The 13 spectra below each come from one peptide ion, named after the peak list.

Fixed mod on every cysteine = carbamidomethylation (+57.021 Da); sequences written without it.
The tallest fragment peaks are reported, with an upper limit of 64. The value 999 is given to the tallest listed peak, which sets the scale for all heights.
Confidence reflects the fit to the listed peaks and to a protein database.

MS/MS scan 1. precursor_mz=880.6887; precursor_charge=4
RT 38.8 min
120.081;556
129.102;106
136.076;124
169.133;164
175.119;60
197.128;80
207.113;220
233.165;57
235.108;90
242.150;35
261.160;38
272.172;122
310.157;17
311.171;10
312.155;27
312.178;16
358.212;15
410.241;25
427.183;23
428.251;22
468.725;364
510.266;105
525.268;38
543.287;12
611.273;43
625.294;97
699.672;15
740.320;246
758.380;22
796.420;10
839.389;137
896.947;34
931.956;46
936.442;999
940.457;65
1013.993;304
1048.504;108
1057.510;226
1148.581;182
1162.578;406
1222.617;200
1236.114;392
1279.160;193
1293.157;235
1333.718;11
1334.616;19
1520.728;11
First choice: SFYGSTLFLCRRPTPQDSPIFLPVDDTSFR
Estimated confidence: 90%
Theoretical neutral mass: 3518.7293 Da; Residues whose order the peaks leave open: S1-F2, Y3-D17, P19-I20, T27-F29
Identified fragments:
imm F 120.081
imm Y 136.076
int. PV-28 169.133
y1 175.119
int. PV 197.128
a2 207.113
int. LF-28 233.165
b2 235.108
int. LF 261.160
int. PVD 312.155
int. PIF 358.212
int. PVDD 427.183
y8^2 468.725
y4 510.266
y9^2 525.268
y5 625.294
y6 740.320
y7 839.389
y8 936.442
b17^2 1013.993
b18-18^2 1048.504
b18^2 1057.510
b20^2 1162.578
b21^2 1236.114

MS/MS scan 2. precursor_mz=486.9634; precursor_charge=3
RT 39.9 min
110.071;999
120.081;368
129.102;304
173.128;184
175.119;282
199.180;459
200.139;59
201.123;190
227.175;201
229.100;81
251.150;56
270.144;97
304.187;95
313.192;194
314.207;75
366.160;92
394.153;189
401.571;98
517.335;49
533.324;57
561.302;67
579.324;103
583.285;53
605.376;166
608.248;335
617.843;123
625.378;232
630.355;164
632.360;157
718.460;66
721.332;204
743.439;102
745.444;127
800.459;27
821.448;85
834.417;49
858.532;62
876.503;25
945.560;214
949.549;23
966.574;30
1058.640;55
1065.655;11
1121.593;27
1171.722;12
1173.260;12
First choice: SSILLSLIDEKLK
Estimated confidence: 90%
Theoretical neutral mass: 1457.8705 Da; Residues whose order the peaks leave open: S1-I3, E10-K13
Identified fragments:
y1-18 129.102
b3-18 270.144
y4 517.335
y5 632.360
y6 745.444
y7 858.532
y8 945.560
y9 1058.640
y10 1171.722

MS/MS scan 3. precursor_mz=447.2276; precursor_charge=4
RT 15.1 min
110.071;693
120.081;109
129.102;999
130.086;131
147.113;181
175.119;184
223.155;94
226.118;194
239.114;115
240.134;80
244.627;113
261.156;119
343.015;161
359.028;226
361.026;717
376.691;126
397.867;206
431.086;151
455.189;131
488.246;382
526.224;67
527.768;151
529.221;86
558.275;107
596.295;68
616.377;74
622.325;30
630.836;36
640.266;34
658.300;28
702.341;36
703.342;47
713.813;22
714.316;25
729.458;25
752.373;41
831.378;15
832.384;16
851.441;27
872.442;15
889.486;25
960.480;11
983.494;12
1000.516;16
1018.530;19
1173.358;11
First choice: HTDTANKECINKLNK
Estimated confidence: 99%
Theoretical neutral mass: 1784.8839 Da; Residues whose order the peaks leave open: H1-T2, D3-T4, N11-L13
Identified fragments:
imm H 110.071
y1-18 129.102
y1-17 130.086
y1 147.113
b2 239.114
y2 261.156
b4 455.189
b5 526.224
b9^2 529.221
y5 616.377
y10-17^2 622.325
y10^2 630.836
b6 640.266
y6 729.458
y7 889.486
y8-18 1000.516
y8 1018.530

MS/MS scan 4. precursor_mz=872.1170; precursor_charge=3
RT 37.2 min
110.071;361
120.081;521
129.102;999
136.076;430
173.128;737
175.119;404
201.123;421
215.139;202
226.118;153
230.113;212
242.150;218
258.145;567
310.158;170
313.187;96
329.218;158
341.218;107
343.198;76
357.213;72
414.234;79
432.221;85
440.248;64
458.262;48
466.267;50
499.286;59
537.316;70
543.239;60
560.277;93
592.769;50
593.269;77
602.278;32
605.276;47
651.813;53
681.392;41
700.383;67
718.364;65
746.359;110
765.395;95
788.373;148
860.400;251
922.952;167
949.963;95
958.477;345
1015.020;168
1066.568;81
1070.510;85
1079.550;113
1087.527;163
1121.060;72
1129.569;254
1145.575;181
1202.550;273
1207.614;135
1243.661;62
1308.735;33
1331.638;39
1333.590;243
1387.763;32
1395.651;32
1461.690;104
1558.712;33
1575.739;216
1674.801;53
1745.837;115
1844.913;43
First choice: SLGVTQLAVAVNKMDQVNWQQER
Estimated confidence: 99%
Theoretical neutral mass: 2613.3333 Da; Residues whose order the peaks leave open: S1-L2, Q16-V17, Q21-E22
Identified fragments:
a2 173.128
y1 175.119
b2 201.123
int. TQ 230.113
int. QL 242.150
b3 258.145
int. QLA 313.187
a4 329.218
int. AVAV 341.218
int. TQL 343.198
b4 357.213
int. TQLA 414.234
y3 432.221
b5-18 440.248
b5 458.262
y4 560.277
y9-18^2 592.769
y9-17^2 593.269
b7-18 681.392
y5 746.359
y12^2 788.373
y6 860.400
y15^2 922.952
y16-17^2 949.963
y16^2 958.477
y17^2 1015.020
y8-17 1070.510
y8 1087.527
y19-17^2 1121.060
y19^2 1129.569
y9 1202.550
y21^2 1207.614
y10 1333.590
y11 1461.690
y12-17 1558.712
y12 1575.739
y13 1674.801
y14 1745.837
y15 1844.913

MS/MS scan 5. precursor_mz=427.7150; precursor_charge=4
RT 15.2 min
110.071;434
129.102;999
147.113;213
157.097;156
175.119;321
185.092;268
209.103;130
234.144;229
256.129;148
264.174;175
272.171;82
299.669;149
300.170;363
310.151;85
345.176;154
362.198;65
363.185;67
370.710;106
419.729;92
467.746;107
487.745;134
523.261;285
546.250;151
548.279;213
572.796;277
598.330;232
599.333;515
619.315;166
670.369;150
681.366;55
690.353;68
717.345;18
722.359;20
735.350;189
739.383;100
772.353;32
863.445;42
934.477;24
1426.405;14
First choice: KENSSVEAKDSGLESK
Estimated confidence: 90%
Theoretical neutral mass: 1706.8323 Da; Residues whose order the peaks leave open: K1-S5, V6-E7, D10-L13
Identified fragments:
y1-18 129.102
y1 147.113
y2 234.144
y3-18 345.176
y3 363.185
y9^2 467.746
y10-18^2 523.261
b5 546.250
y11-18^2 572.796
y7-18 717.345
y7 735.350
y8 863.445
y9 934.477

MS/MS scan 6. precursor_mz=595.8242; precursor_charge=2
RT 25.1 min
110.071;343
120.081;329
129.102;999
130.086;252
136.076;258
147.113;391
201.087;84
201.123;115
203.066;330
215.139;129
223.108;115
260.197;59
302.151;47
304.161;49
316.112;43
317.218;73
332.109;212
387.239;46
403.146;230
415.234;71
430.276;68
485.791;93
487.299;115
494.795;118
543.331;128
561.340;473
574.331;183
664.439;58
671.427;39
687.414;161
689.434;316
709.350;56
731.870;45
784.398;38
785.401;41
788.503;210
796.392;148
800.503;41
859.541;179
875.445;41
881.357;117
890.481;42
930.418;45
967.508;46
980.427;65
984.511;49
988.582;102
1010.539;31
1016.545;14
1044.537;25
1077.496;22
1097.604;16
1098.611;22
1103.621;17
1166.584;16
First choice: SDEAVKPFGLK
Estimated confidence: 99%
Theoretical neutral mass: 1189.6343 Da; Residues whose order the peaks leave open: S1-D2, P7-F8
Identified fragments:
imm F 120.081
y1-18 129.102
y1-17 130.086
y1 147.113
int. EA 201.087
b2 203.066
y2 260.197
int. PFG 302.151
int. DEA 316.112
y3 317.218
b3 332.109
b4 403.146
int. PFGL 415.234
y8^2 430.276
y9-18^2 485.791
y9^2 494.795
y5 561.340
y6 689.434
b7-18 709.350
y7 788.503
y8 859.541
y9 988.582
a10 1016.545
b10 1044.537

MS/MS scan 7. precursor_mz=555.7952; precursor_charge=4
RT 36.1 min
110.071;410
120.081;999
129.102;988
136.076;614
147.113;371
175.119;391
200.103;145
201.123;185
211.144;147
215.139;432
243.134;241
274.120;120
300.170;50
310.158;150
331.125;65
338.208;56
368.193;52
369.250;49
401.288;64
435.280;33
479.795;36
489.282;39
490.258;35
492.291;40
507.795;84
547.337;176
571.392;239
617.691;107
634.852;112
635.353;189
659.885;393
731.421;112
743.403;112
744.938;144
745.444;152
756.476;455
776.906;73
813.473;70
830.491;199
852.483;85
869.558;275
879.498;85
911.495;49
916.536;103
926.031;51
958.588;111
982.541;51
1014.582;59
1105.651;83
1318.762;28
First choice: SQDWGSAGLGGVFKVEWIRK
Estimated confidence: 90%
Theoretical neutral mass: 2219.1487 Da; Residues whose order the peaks leave open: S1-D3, G5-A7, G8-L9, G10-V12, E16-R19
Identified fragments:
imm F 120.081
y1-18 129.102
y1 147.113
b3 331.125
y7^2 479.795
y11^2 659.885
y5 731.421
y13^2 744.938
y13^2+i 745.444
y6 830.491
y16^2 852.483
y7 958.588
y8 1105.651
y11 1318.762

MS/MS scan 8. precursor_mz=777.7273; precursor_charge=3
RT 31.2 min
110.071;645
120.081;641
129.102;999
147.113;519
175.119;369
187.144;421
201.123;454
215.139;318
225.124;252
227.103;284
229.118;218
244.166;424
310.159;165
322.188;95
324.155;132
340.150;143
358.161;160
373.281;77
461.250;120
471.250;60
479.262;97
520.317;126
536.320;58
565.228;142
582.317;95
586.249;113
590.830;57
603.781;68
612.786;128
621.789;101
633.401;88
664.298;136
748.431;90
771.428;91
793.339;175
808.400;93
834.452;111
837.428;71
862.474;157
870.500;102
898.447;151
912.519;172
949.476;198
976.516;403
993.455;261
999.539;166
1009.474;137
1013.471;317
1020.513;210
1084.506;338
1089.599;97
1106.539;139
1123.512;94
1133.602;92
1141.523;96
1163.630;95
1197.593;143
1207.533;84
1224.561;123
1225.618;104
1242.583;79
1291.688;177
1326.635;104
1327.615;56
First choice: GLETKEIVEPELSIEVCEEK
Estimated confidence: 99%
Theoretical neutral mass: 2330.1563 Da; Residues whose order the peaks leave open: G1-E6, P10-E11, S13-I14, C17-E19
Identified fragments:
y1-18 129.102
y1 147.113
y4 565.228
y5 664.298
b7 771.428
y6 793.339
b15^2 834.452
y14^2 837.428
b8 870.500
y8 993.455
b9 999.539
b19-17^2 1084.506
y9 1106.539
b11 1225.618

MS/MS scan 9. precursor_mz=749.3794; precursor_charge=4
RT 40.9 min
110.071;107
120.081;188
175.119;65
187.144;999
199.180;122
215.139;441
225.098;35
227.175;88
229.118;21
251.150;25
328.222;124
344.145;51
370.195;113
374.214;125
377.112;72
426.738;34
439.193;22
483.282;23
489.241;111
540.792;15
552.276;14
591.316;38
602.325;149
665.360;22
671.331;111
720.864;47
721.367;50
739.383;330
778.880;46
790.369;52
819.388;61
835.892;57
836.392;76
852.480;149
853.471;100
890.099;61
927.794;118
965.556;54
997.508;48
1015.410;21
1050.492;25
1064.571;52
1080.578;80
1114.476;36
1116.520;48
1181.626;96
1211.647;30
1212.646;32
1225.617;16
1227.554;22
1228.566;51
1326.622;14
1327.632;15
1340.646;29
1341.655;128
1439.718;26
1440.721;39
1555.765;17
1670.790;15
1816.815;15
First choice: TLLIVSHDQGFLDDVCTDIIHLDAQR
Estimated confidence: 99%
Theoretical neutral mass: 2993.4917 Da; Residues whose order the peaks leave open: T1-L2, I4-G10, A24-Q25
Identified fragments:
imm H 110.071
imm F 120.081
y1 175.119
a2 187.144
int. LL-28 199.180
b2 215.139
int. SH 225.098
int. LL 227.175
int. LD 229.118
int. IH 251.150
b3 328.222
int. LDD 344.145
y6^2 370.195
y3 374.214
int. CTD 377.112
y7^2 426.738
int. VSHD 439.193
y8^2 483.282
y4 489.241
y9^2 540.792
y10^2 591.316
y5 602.325
y11^2 671.331
y12^2 720.864
y6-18 721.367
y6 739.383
y14^2 835.892
y14^2+i 836.392
y8 965.556
b10 1064.571
y9 1080.578
y10 1181.626
b11 1211.647
b11+i 1212.646
y11 1341.655
y12 1440.721
y14 1670.790

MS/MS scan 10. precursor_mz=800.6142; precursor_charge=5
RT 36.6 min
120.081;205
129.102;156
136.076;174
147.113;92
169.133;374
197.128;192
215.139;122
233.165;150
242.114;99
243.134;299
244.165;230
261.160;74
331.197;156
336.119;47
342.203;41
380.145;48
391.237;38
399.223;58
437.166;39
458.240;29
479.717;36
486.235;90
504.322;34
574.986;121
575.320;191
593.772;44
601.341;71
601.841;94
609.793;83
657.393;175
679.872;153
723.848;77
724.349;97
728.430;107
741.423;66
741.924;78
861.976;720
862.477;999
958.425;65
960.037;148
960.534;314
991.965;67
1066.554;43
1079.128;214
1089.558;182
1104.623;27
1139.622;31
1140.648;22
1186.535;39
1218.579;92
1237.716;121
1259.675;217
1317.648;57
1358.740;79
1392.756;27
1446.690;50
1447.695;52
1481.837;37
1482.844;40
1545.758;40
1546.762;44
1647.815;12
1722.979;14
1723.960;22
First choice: FLPREEGPYEVEVTYDGVPVPGSPFPLEAVAPTKPSK
Estimated confidence: 90%
Theoretical neutral mass: 3998.0353 Da; Residues whose order the peaks leave open: F1-L2, P3-E10, T14-V18, P19-V20, P21-S23, P24-F25, P26-V30, P32-K34, P35-S36
Identified fragments:
imm F 120.081
y1-18 129.102
imm Y 136.076
y1 147.113
a2 233.165
int. PGS 242.114
b2 261.160
y3 331.197
int. YDG 336.119
int. TYD 380.145
int. TYDG 437.166
int. PGSPF 486.235
y17^3 574.986
y17^3+i 575.320
b10^2 609.793
y6 657.393
b12^2 723.848
b12^2+i 724.349
y7 728.430
y14^2 741.423
y14^2+i 741.924
y17^2 861.976
y17^2+i 862.477
y19^2 960.037
y19^2+i 960.534
b10 1218.579
y12 1237.716
b11 1317.648
b12 1446.690
b12+i 1447.695
y14 1481.837
y14+i 1482.844
b13 1545.758
b13+i 1546.762

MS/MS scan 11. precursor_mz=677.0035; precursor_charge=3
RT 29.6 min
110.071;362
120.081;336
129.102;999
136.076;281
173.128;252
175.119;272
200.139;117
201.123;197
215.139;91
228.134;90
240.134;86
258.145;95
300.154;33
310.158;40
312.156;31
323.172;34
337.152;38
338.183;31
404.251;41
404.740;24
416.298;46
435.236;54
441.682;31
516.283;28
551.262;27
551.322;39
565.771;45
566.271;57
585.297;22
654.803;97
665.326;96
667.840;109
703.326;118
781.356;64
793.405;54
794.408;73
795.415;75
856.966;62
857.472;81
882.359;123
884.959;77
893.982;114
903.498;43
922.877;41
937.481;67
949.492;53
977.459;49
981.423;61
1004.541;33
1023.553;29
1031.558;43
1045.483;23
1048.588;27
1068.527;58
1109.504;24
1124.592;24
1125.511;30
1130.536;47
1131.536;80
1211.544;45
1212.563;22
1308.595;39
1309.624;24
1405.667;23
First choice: GQHDLESDVQQQLFKEK
Estimated confidence: 90%
Theoretical neutral mass: 2027.9912 Da; Residues whose order the peaks leave open: G1-L5, E6-D8, Q11-L13, K15-K17
Identified fragments:
imm H 110.071
imm F 120.081
y1-18 129.102
y2-18 258.145
y3 404.251
b8^2 441.682
y8-17^2 516.283
b5 551.262
y4 551.322
b8 882.359
y7-17 903.498
b9 981.423
y8-17 1031.558
y8 1048.588
b10 1109.504

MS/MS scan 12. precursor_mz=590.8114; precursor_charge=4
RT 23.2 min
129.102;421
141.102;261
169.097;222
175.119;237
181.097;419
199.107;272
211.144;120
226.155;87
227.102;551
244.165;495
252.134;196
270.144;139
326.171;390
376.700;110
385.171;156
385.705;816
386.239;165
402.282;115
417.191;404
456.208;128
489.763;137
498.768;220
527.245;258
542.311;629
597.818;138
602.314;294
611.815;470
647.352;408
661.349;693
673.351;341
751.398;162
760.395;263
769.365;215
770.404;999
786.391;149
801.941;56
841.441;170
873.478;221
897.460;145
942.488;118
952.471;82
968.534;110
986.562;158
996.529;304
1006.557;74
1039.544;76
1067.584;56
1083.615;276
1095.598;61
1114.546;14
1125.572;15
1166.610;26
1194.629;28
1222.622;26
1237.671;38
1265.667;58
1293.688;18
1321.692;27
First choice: RMEPPASKVPEVPTAPATDAAPK
Estimated confidence: 99%
Theoretical neutral mass: 2359.2206 Da; Residues whose order the peaks leave open: R1-E3, P4-S7, P10-E11, T18-D19, P22-K23
Identified fragments:
y1-18 129.102
int. PA-28 141.102
int. PA 169.097
int. PT-18 181.097
int. PT 199.107
y2-18 226.155
int. EP 227.102
y2 244.165
int. PTA-18 252.134
int. PTA 270.144
int. VPE 326.171
y8-18^2 376.700
int. PATD 385.171
y8^2 385.705
y4 386.239
b3 417.191
int. PATDA 456.208
b9-18^2 489.763
b9^2 498.768
int. PATDAA 527.245
y6 602.314
b11^2 611.815
b12^2 661.349
y7 673.351
b14-18^2 751.398
b14^2 760.395
b7 769.365
y8 770.404
y9 841.441
b8 897.460
y10 942.488
a9 968.534
b9 996.529
y11 1039.544
a11 1194.629
b11 1222.622
a12 1293.688
b12 1321.692

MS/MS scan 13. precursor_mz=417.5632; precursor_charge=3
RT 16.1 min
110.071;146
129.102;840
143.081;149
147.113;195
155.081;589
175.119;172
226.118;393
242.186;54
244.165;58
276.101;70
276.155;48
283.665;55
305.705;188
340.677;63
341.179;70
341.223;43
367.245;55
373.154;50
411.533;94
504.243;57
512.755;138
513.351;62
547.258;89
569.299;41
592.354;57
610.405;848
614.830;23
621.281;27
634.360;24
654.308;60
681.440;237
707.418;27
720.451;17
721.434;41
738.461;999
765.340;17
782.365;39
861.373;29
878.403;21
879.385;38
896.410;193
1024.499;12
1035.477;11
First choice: LLKNQSQYEK
Estimated confidence: 90%
Theoretical neutral mass: 1249.6667 Da; Residues whose order the peaks leave open: S6-Y8
Identified fragments:
y1-18 129.102
y1 147.113
y2 276.155
y8-17^2 504.243
y8^2 512.755
y9^2 569.299
y5 654.308
y6-17 765.340
y6 782.365
y7-18 878.403
y7-17 879.385
y7 896.410
y8 1024.499

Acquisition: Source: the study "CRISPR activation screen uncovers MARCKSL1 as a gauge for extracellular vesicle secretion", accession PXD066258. Species of origin: Homo sapiens. enzyme=trypsin. Fragmentation | HCD.